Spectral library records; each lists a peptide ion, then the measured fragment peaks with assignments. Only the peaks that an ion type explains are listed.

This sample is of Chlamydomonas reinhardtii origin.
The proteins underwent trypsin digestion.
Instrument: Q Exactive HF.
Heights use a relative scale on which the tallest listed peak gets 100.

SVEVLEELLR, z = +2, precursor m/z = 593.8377
772.4585 [100%] <y(6)>
871.5365 [48%] <y(7)>
1000.5761 [47%] <y(8)>
659.3729 [36%] <y(5)>
159.1128 [13%] <a(2)>
187.1089 [11%] <b(2)>
316.1499 [10%] <b(3)>
175.1190 [4%] <y(1)>
How sure: 99%

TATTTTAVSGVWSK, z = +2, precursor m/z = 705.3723
934.4937 [100%] <y(9)>
1035.5404 [100%] <y(10)>
663.3467 [90%] <y(6)>
762.4143 [86%] <y(7)>
833.4504 [67%] <y(8)>
1136.5931 [58%] <y(11)>
420.2237 [54%] <y(3)>
646.3333 [21%] <y(13)-NH3++>
576.3105 [20%] <y(5)>
173.0919 [17%] <b(2)>
357.1749 [11%] <b(4)-H2O>
185.0920 [8%] <internal-TT-H2O>
274.1394 [7%] <b(3)>
458.2231 [5%] <b(5)-H2O>
203.1026 [4%] <internal-TT>
159.0917 [3%] <Imm-W>
130.0862 [3%] <y(1)-NH3>
226.1187 [3%] <internal-VSG-H2O>
244.1273 [3%] <internal-VSG>
171.1136 [1%] <internal-AV>
157.0963 [1%] <internal-GV>
How sure: 90%

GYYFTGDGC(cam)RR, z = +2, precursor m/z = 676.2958
1351.5824 [100%] <precursor>
804.3469 [34%] <y(7)-NH3>
703.2999 [10%] <y(6)-NH3>
136.0758 [8%] <Imm-Y>
548.2723 [6%] <y(4)>
384.1547 [6%] <b(3)>
531.2442 [5%] <y(4)-NH3>
566.2489 [5%] <y(9)++>
175.1191 [5%] <y(1)>
484.7233 [3%] <y(8)++>
193.0975 [3%] <a(2)>
221.0919 [2%] <b(2)>
411.1866 [2%] <y(7)++>
How sure: 99%

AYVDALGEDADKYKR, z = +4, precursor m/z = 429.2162
1081.5284 [100%] <y(9)>
895.4598 [99%] <y(7)>
780.4370 [66%] <y(6)>
709.4003 [49%] <y(5)>
594.3741 [47%] <y(4)>
466.2757 [25%] <y(3)>
136.0757 [23%] <Imm-Y>
175.1189 [21%] <y(1)>
1380.6779 [19%] <y(12)>
207.1126 [15%] <a(2)>
1063.5171 [13%] <y(9)-H2O>
597.8060 [11%] <y(10)++>
877.4448 [11%] <y(7)-H2O>
302.0974 [10%] <internal-GED>
512.7538 [9%] <y(8)++>
503.7525 [8%] <y(8)-H2O++>
286.1395 [7%] <internal-VDA>
235.1070 [7%] <b(2)>
303.2137 [6%] <y(2)>
373.1368 [6%] <internal-GEDA>
378.1666 [5%] <internal-YVD>
297.6890 [4%] <y(4)++>
300.1542 [3%] <internal-DAL>
How sure: 99%

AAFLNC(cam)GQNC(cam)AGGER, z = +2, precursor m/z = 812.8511
1222.4548 [100%] <y(11)>
948.3958 [52%] <y(9)>
1108.4167 [48%] <y(10)>
1335.5367 [20%] <y(12)>
763.3070 [16%] <y(7)>
290.1498 [8%] <b(3)>
120.0809 [6%] <Imm-F>
489.2390 [5%] <y(5)>
175.1185 [5%] <y(1)>
418.2050 [4%] <y(4)>
How sure: 99%